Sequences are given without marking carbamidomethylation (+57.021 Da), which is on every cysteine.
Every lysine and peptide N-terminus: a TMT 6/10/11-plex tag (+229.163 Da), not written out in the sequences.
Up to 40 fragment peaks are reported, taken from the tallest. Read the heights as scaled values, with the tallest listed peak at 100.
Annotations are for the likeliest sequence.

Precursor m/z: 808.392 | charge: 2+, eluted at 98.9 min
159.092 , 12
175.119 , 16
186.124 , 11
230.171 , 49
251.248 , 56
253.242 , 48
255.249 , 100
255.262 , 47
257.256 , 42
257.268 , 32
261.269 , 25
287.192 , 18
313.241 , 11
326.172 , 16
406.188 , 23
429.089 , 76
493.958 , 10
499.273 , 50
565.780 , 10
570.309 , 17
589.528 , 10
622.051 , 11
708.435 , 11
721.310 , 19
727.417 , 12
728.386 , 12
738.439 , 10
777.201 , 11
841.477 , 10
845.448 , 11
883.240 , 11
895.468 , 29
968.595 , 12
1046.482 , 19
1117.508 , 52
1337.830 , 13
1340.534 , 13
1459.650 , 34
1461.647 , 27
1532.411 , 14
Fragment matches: immonium W at 159.092 | y1 at 175.119 | intact tag at 230.171 | b1 at 287.192 | int PVE at 326.172 | y3 at 406.188 | b3 at 499.273 | b4 at 570.309 | y5 at 721.310 | b7 at 895.468 | y8 at 1046.482 | y9 at 1117.508
ID: GPDAPVEWECAR (secure, 99%)
Mods: only the fixed ones; Matched intensity: 32%; Backbone bonds with an ion: 6 of 11; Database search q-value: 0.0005; Protein match: Solute carrier family 2, facilitated glucose transporter member 8 (A0A3Q2G0X0); Organism: Cyprinodon variegatus; Residues whose order the peaks leave open: P2-D3, P5-E7, W8-E9, C10-A11

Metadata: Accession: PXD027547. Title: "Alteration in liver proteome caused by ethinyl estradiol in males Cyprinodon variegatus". organism=Cyprinodon variegatus. Experimental condition: run type: fraction series; material: liver; sex: male; TMT mix: 5 ethinyl estradiol 100 ng/L pools and 5 solvent control (DMSO) pools; time: 7 days exposure. Protein digestion was performed with trypsin. Measurements were performed with LTQ Orbitrap Elite as the instrument.